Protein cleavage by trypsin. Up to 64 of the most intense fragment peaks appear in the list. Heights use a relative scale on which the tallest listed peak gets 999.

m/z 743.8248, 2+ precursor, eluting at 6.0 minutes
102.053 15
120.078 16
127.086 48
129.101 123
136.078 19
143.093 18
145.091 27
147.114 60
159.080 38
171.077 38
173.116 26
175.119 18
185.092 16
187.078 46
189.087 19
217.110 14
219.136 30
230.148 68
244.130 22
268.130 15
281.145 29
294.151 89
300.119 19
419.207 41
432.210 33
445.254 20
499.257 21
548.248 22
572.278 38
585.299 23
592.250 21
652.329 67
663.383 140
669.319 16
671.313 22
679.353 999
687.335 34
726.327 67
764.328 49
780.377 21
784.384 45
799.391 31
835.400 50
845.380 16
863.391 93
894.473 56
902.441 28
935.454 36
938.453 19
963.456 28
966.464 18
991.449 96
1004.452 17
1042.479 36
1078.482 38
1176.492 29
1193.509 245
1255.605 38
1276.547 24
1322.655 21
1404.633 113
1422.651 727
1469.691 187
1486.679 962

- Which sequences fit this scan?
  RFDEESVQSDM(ox)K
Posterior probability: 99%
Could also be: none close

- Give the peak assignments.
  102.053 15 ?
120.078 16 imm(F)
127.086 48 ?
129.101 123 ?
136.078 19 ?
143.093 18 ?
145.091 27 ?
147.114 60 y1
159.080 38 ?
171.077 38 ?
173.116 26 ?
175.119 18 ?
185.092 16 ?
187.078 46 ?
189.087 19 ?
217.110 14 ?
219.136 30 ?
230.148 68 ?
244.130 22 ?
268.130 15 ?
281.145 29 ?
294.151 89 y2
300.119 19 ?
419.207 41 b3
432.210 33 y4-CH4SO
445.254 20 ?
499.257 21 ?
548.248 22 b4
572.278 38 ?
585.299 23 ?
592.250 21 y10++
652.329 67 ?
663.383 140 ?
669.319 16 ?
671.313 22 ?
679.353 999 ?
687.335 34 ?
726.327 67 ?
764.328 49 b6
780.377 21 ?
784.384 45 ?
799.391 31 ?
835.400 50 a7
845.380 16 b7-H2O
863.391 93 b7
894.473 56 ?
902.441 28 ?
935.454 36 ?
938.453 19 ?
963.456 28 a8
966.464 18 ?
991.449 96 b8
1004.452 17 y9-CH4SO
1042.479 36 ?
1078.482 38 b9
1176.492 29 b10-NH3
1193.509 245 b10
1255.605 38 ?
1276.547 24 b11-CH4SO
1322.655 21 ?
1404.633 113 ?
1422.651 727 ?
1469.691 187 ?
1486.679 962 ?

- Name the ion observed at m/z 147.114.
  m/z 147.114: y1, the last residue (K), charge 1+.

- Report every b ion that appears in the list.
  b3, b4, b6, b7, b8, b9 and b10.

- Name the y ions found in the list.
  y1, y2 and y10.